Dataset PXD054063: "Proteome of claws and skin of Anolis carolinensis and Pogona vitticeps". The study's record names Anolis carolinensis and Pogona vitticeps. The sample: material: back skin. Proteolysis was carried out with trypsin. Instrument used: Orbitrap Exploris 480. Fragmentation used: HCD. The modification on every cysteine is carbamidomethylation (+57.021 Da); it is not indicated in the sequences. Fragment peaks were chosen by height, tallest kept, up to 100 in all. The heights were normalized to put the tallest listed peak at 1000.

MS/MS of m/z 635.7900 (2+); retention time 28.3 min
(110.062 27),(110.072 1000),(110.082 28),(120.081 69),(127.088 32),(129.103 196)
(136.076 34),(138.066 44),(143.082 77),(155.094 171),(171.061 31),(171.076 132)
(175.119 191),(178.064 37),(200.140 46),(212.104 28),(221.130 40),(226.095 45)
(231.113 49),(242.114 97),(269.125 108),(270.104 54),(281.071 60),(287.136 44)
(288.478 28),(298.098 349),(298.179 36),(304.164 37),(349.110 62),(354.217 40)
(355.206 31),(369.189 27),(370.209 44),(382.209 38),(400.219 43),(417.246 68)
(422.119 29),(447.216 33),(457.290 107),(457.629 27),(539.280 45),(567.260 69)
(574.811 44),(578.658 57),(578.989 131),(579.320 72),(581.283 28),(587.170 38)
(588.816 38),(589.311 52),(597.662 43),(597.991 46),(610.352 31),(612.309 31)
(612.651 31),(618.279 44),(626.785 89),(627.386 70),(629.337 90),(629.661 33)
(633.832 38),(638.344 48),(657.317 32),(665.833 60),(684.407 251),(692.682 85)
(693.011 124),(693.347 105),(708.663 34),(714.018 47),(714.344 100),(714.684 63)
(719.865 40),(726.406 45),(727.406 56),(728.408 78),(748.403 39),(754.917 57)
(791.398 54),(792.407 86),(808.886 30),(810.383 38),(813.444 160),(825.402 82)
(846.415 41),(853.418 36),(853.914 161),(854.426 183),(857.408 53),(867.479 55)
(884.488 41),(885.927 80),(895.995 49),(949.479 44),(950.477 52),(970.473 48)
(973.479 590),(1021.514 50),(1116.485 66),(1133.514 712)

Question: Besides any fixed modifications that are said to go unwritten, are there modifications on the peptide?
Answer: Modifications to report: none.

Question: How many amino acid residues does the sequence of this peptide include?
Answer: Residue count: 10.

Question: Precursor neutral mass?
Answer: Take the m/z, subtract 1.00728, multiply what remains by 2, and you get 1269.565 Da.

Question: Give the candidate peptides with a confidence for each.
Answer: HCCEGPILER (prob. 0.99)

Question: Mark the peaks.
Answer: imm H = 110.072; y9 = 1133.514; y8 = 973.479; b2 = 298.098; y6 = 684.407; y1 = 175.119; y7 = 813.444; prec-18^2 = 626.785; y5 = 627.386; y9^2 = 567.260; y3 = 417.246; y9-17 = 1116.485; a2 = 270.104; y2-17 = 287.136; y3-17 = 400.219; b4 = 587.170; y2 = 304.164; y5-17 = 610.352

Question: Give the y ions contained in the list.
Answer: y1, y2, y3, y5, y6, y7, y8 and y9.

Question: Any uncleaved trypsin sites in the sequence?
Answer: It has none.

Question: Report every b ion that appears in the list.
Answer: b2 and b4.